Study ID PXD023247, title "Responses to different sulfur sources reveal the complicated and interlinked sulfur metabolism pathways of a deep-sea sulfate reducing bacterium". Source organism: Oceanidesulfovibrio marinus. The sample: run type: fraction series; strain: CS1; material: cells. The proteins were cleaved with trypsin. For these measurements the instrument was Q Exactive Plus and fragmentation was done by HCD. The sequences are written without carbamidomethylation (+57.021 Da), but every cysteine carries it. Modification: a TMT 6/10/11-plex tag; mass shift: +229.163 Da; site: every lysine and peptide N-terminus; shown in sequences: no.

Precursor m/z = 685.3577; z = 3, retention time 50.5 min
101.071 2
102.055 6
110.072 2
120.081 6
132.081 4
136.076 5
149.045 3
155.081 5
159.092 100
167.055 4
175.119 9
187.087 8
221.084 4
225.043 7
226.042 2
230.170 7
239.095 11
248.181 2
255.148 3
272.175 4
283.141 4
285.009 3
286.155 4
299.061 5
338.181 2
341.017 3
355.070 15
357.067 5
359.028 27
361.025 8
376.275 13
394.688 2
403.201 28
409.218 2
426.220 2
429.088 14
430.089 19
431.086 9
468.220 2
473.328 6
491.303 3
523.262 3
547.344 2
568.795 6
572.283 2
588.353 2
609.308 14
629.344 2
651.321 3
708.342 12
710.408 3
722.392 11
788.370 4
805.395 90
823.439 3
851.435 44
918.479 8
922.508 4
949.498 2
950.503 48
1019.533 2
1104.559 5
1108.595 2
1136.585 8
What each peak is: y_1+ +R 175.119 | y_2+ +Y 338.181 | y_3+ +A 409.218 | y_4+ +N 523.262 | y_5+ +Q 651.321 | y_6+ +G 708.342 | y_7+ +P 805.395 | y_7++ 403.201 | y_8+ +L 918.479 | y_9+ +W 1104.559 | b_3+ +TYD 609.308 | b_4+ +L 722.392 | b_5+ +E 851.435 | b_6+ +V 950.503 | b_7+ +W 1136.585 | y_7-NH3+ 788.370 | y_7-NH3++ 394.688 | a_5+ 823.439 | a_6+ 922.508 | a_7+ 1108.595 | int. PG 155.081 | int. PGQ 283.141 | int. VW 286.155 | int. PGQNA 468.220 | imm. Q 101.071 | imm. E 102.055 | imm. Y 136.076 | imm. W 159.092 | intact tag 230.170
Proposed sequence: TYDLEVWLPGQNAYR 0.99
Formula: C92[13C]4H141N22[15N]O27; Monoisotopic mass: 2053.0472 Da; Precursor mass error: +2.0 ppm; Intensity explained: 67%; Backbone bonds with an ion: 12 of 14; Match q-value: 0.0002; Protein: Serine--tRNA ligase (serS, A0A6P1ZL60)